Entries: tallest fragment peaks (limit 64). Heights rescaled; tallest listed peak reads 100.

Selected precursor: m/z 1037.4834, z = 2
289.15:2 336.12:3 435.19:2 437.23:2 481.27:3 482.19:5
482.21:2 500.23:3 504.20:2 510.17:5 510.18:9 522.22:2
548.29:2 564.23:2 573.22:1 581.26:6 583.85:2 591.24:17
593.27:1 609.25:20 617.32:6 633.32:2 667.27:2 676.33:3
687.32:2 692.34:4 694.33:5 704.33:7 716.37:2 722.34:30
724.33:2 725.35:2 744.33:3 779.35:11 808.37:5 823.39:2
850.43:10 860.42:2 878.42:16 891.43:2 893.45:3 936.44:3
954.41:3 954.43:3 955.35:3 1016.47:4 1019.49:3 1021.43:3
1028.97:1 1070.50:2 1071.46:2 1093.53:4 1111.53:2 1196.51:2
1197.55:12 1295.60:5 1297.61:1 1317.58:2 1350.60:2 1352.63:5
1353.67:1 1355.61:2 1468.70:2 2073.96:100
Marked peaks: 2073.96 is prec, 722.34 is b7, 609.25 is b6, 591.24 is b6-H2O, 878.42 is b9, 779.35 is b8, 850.43 is a9, 510.18 is b5, 704.33 is b7-H2O, 581.26 is a6, 1352.63 is y13, 1295.60 is y12, 692.34 is y6, 336.12 is int DGY, 954.43 is y8, 936.44 is y8-H2O, 435.19 is int DGYV, 1196.51 is y11, 860.42 is b9-H2O, 1028.97 is prec-NH3^2+, 593.27 is y5
Candidate peptides:
1. SSDGYVIGVGANFDVSEAMR (prob. 0.90)
Molecular formula: C88H136N24O32S
Calculated monoisotopic mass: 2072.9473 Da

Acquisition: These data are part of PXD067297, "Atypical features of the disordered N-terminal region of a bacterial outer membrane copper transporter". Source species: Caulobacter vibrioides NA1000. The sample: strain: NA1000; medium: PYE. The proteins were cleaved with trypsin. Measurements were performed with timsTOF Pro as the instrument.